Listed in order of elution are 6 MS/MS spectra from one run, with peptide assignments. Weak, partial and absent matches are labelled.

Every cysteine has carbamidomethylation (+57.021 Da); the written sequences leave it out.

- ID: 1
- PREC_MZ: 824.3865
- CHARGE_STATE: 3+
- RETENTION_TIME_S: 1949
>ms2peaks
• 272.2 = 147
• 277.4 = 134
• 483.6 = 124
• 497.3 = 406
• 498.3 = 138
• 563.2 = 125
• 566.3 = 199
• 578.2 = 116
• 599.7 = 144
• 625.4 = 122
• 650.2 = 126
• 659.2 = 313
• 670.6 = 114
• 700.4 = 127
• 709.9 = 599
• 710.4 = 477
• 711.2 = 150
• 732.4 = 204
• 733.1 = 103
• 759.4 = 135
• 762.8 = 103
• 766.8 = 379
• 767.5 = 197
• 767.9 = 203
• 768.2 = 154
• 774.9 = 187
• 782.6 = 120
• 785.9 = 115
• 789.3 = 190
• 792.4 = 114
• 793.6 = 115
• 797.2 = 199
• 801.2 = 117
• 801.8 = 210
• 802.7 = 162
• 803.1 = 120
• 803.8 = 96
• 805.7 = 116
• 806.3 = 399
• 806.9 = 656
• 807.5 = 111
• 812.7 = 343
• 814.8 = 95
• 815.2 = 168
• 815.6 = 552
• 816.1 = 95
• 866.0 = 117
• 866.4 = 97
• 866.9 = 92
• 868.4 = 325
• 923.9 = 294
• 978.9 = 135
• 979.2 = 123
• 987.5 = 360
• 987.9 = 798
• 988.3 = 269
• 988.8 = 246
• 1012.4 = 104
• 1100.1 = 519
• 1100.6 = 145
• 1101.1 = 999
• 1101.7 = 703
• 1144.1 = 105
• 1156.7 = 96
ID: unknown

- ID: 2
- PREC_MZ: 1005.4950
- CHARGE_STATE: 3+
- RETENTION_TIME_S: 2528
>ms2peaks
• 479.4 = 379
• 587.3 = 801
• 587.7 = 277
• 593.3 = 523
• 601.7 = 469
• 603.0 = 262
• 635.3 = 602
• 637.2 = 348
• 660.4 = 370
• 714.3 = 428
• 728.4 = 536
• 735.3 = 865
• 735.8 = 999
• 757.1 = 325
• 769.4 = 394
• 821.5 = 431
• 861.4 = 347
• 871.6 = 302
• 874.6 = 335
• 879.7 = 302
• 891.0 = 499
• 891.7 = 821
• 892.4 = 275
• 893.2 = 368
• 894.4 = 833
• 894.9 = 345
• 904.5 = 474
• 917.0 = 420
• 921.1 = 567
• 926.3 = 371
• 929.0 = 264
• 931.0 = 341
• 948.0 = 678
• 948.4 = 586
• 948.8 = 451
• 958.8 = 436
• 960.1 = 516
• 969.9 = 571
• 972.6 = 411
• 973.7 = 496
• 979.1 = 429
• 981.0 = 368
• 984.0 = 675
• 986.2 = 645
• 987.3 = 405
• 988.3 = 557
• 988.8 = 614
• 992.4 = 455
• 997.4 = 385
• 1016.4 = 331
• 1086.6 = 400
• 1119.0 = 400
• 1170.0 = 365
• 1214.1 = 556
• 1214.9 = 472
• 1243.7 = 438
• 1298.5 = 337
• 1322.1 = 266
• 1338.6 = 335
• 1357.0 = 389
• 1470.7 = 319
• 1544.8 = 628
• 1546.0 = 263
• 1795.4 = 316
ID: KGGACIPPPPNLQVDPETGTYADGSTDKK as its M+1 isotope [fairly confident]
Mods: only the fixed ones | Backbone bonds with an ion: 4 of 28 | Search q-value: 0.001 | Stretches of unproven order: K1-I6, P7-D15, P16-E17, T18-D23, G24-K29
Assigned peaks: 587.3: b6 | 635.3: y6 | 735.8: y14++ | 821.5: y8 or b16++ | 1214.1: y23++ | 1243.7: y12 | 1544.8: b15

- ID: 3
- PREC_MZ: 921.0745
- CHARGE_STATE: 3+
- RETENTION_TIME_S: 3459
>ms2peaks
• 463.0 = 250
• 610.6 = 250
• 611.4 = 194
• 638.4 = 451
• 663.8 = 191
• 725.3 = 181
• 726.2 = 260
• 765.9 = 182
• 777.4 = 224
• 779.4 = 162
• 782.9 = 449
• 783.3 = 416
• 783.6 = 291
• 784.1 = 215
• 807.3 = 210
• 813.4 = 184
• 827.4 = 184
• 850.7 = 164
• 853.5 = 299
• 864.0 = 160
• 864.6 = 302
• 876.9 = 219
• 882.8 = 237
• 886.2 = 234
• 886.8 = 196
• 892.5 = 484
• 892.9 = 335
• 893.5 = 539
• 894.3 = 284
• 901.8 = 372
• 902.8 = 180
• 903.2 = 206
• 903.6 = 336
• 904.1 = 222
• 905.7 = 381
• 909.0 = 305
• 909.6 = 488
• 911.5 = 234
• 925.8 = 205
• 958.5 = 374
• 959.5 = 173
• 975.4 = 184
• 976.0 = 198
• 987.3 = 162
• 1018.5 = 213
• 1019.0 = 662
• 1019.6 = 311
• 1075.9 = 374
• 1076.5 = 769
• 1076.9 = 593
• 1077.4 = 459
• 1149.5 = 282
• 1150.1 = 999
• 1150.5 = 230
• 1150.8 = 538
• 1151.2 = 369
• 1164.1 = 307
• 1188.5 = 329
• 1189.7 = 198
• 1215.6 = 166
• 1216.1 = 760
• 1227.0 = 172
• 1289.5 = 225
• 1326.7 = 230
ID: SPFMFDSVPSTPAAHDDFSNN[Deamidated]SFSR [tentative] / SPFMFDSVPSTPAAHDDFSN[Deamidated]NSFSR [doubtful] / SPFMFDSVPSTPAAHDDFSNNSFSR as its M+1 isotope [doubtful]
Assigned peaks under the best match: 463.0: b4 | 638.4: b12-H2O++ | 663.8: y11++ | 725.3: y6 or b6 | 783.3: y14++ | 901.8: b17++ | 911.5: b8 | 925.8: y17++ | 975.4: y18++ or b18++ | 1019.0: y19++ or b19++ | 1075.9: b20++ | 1076.9: y20++ | 1150.1: y21++ | 1215.6: y22++ | 1289.5: y23++ | 1326.7: y11

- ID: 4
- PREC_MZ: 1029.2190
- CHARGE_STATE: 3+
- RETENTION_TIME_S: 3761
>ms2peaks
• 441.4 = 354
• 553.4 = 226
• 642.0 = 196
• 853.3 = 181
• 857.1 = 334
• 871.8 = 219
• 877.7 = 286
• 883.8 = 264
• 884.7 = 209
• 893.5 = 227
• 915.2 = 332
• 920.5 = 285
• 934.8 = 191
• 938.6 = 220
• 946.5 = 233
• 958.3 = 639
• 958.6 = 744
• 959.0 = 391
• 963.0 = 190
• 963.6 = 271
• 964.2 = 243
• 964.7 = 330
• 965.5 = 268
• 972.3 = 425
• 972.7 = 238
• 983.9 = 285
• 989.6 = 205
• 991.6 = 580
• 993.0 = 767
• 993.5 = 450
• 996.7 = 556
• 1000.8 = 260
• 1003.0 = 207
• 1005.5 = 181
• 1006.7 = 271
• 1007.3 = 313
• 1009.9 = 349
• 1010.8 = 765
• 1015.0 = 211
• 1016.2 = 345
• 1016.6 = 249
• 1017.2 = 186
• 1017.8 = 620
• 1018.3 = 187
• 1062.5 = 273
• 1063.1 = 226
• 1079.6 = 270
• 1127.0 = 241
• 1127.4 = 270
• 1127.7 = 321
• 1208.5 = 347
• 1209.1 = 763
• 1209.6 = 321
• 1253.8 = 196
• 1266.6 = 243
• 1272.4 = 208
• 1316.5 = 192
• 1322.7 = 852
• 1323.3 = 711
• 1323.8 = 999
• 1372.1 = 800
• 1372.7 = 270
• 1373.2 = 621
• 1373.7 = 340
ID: VNKVDLYENGTIAIVEAVSPELGNRVER as its M+1 isotope [leaning] / VNKVDLYEN[Deamidated]GTIAIVEAVSPELGNRVER [doubtful]
Either deamidation, or the instrument picked a heavier isotope.
Assigned peaks under the best match: 441.4: b4 | 915.2: y25+++ or b17++ | 972.3: y8 | 1005.5: y19++ | 1062.5: y20++ | 1127.4: y21++ | 1209.1: y22++ | 1322.7: y24++ | 1372.1: y25++

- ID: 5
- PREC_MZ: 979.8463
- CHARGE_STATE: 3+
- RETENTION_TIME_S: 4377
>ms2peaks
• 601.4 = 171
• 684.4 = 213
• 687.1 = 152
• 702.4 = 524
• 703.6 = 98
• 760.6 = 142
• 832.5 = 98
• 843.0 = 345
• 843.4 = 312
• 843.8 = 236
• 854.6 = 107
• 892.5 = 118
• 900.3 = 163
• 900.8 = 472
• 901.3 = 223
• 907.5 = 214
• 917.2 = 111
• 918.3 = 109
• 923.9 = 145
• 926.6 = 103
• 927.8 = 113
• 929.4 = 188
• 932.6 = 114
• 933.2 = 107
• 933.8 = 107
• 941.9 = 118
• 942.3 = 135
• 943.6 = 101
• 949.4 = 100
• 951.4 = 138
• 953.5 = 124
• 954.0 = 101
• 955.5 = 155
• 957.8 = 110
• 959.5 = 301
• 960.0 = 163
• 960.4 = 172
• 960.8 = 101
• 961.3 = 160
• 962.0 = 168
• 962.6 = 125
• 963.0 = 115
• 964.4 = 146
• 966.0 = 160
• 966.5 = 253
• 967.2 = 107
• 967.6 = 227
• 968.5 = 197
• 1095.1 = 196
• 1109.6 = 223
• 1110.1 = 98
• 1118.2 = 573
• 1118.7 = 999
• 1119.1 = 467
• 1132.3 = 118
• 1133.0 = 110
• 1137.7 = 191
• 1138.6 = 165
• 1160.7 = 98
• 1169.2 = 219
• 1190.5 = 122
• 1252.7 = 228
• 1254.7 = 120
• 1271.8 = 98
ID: EAPVGFTPPQLDPNTPSPIFAGSTGGLLR as its M+1 isotope [tentative] / EAPVGFTPPQLDPN[Deamidated]TPSPIFAGSTGGLLR [doubtful]
Either deamidation, or the instrument picked a heavier isotope.
Assigned peaks under the best match: 601.4: b6 | 684.4: b7-H2O | 687.1: y14++ | 702.4: b7 | 760.6: y8 | 843.0: y17++ | 900.8: y18++ | 1137.7: b11 | 1138.6: b11 isotope | 1252.7: b12

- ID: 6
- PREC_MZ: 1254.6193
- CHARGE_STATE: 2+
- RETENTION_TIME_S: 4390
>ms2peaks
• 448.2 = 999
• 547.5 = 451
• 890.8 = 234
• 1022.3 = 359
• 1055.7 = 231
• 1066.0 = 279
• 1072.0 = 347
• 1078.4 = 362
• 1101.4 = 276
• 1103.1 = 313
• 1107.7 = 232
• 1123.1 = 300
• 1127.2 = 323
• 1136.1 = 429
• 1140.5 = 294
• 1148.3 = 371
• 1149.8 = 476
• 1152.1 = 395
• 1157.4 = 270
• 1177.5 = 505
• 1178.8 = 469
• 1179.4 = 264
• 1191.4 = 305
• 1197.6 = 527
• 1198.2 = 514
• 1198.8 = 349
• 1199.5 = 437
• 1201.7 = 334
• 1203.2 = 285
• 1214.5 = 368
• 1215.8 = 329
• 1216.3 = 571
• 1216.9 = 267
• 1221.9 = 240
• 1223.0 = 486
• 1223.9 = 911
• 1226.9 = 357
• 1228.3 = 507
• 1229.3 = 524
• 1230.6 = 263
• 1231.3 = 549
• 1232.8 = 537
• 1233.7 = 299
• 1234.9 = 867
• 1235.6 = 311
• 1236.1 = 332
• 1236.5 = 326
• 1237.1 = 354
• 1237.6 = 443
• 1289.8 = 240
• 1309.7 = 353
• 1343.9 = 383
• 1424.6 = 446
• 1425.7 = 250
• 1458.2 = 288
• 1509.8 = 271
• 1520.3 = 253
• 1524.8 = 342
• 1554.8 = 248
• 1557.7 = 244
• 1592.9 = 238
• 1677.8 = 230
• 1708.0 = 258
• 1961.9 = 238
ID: AFFVFGDSLVDSGNNNYLVTTAR as its M+1 isotope [leaning] / AFFVFGDSLVDSGNN[Deamidated]NYLVTTAR [doubtful]
Either deamidation, or the instrument picked a heavier isotope.
Assigned peaks under the best match: 448.2: y4 | 547.5: y5 | 1022.3: y19++ | 1055.7: a10 | 1072.0: y20++ | 1309.7: y12 | 1424.6: y13 | 1425.7: y13 isotope

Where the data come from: Taxonomy: Arabidopsis thaliana. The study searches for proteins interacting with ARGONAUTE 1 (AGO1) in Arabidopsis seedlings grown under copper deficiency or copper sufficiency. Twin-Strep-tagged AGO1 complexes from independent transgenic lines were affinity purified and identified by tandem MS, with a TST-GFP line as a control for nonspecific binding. Seedlings grown 12 days on Cu-sufficient or Cu-deficient plates; TST-AGO1 complexes purified on Strep-Tactin XT; short SDS-PAGE, in-gel trypsin digestion, C18 desalting; nanoLC C18 60 min gradient, Orbitrap Fusion positive DDA Top50 with CID ion-trap MS/MS. Sample details: strain: Col-0; material: seedlings; time: 12 days growth; extract: Strep-Tactin affinity purification of TST-AGO1 complexes. For digestion, trypsin was used. The instrument was Orbitrap Fusion, and the fragmentation method was CID. Fragments were measured at unit resolution, so match them within 0.5 m/z.